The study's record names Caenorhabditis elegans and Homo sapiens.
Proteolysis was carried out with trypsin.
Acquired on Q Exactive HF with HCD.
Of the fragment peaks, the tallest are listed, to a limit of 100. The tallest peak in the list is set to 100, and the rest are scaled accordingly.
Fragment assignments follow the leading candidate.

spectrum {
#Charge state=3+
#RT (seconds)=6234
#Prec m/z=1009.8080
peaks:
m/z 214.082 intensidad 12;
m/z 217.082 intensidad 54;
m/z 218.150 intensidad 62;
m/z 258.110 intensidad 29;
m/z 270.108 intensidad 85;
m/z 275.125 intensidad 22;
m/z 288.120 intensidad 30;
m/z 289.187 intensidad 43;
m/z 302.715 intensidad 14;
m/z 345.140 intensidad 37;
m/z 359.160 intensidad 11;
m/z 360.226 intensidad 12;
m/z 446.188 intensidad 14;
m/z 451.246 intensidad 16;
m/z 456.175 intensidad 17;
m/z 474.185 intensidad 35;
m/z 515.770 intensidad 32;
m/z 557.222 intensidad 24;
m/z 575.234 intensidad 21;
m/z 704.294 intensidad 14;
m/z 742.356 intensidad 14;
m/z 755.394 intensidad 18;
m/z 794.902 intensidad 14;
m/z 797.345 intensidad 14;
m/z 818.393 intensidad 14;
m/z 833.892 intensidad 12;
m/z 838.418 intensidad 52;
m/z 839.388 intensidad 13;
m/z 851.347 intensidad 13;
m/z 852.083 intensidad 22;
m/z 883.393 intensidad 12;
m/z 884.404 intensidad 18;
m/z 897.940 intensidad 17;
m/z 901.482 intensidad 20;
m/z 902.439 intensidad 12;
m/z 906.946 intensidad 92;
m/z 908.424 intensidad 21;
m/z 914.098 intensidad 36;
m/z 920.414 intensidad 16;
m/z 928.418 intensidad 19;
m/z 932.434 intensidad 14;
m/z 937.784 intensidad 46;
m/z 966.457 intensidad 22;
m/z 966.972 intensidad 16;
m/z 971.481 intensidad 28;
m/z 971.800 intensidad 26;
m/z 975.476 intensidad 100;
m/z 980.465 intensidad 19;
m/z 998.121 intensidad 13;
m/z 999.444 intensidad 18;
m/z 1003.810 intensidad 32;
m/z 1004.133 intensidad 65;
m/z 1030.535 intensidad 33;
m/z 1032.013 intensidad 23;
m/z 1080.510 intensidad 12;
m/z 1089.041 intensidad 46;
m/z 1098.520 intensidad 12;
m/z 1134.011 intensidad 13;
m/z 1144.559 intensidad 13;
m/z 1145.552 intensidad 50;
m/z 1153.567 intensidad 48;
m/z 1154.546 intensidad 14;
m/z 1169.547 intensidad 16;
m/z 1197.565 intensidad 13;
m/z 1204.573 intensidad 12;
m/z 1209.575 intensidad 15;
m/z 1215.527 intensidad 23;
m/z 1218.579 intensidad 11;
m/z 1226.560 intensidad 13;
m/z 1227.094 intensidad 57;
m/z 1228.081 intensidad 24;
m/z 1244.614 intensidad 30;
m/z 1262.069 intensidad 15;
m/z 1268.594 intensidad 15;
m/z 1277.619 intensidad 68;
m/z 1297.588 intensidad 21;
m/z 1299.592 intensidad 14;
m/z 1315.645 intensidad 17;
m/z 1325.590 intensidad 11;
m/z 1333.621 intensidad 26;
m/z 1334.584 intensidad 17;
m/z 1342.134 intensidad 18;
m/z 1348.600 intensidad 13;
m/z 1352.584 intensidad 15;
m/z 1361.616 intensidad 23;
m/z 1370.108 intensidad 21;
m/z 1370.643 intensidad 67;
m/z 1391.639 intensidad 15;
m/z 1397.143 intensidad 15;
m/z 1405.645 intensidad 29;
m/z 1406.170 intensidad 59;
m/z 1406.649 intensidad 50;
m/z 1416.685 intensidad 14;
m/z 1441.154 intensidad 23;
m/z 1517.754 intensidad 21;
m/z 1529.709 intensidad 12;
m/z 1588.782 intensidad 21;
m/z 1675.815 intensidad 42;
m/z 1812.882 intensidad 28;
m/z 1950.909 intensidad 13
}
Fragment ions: 218.15: y2; 289.19: y3; 360.23: y4; 901.48: y9; 451.25: y9++; 1030.54: y10; 515.77: y10++; 1145.55: y11; 1244.61: y12; 1315.65: y13; 1416.69: y14; 1517.75: y15; 1588.78: y16; 794.90: y16++; 1675.82: y17; 838.42: y17++; 1812.88: y18; 906.95: y18++; 975.48: y19++; 1032.01: y20++; 1089.04: y21++; 1153.57: y22++; 1227.09: y23++; 1277.62: y24++; 1342.13: y25++; 1370.64: y26++; 914.10: y26+++; 1406.17: y27++; 937.78: y27+++; 217.08: b2; 288.12: b3; 345.14: b4; 474.19: b5; 575.23: b6; 851.35: b8; 1215.53: b11; 1352.58: b12; 999.44: b19++; 1334.58: b25++; 1370.11: b26++; 1405.65: b27++; 1441.15: b28++; 897.94: y18-H2O++; 966.46: y19-H2O++; 966.97: y19-NH3++; 1080.51: y21-NH3++; 1144.56: y22-H2O++; 1218.58: y23-NH3++; 1268.59: y24-H2O++; 1333.62: y25-NH3++; 270.11: b3-H2O; 456.18: b5-H2O; 557.22: b6-H2O; 704.29: b7-H2O; 797.35: b15-H2O++; 883.39: b17-H2O++; 1325.59: b25-H2O++; 1361.62: b26-NH3++; 1397.14: b27-NH3++; 446.19: a5; 1003.81: precursor-H2O+++; 1004.13: precursor-NH3+++; 258.11: AGE internal; 275.13: HH internal
Call: DTAGETFENIHHSATTAVDEARENAAAAK
Posterior probability: 0.99
Mods: none; Monoisotopic mass: 3026.3966 Da; Error: +1.8 ppm; Bond coverage: 23 of 28; From protein: Plant Late Embryo Abundant (LEA) related (lea-1, H2FLL1); Position in protein: 1142-1170; Protein's organism: Caenorhabditis elegans; Observed mass: 3026.402 Da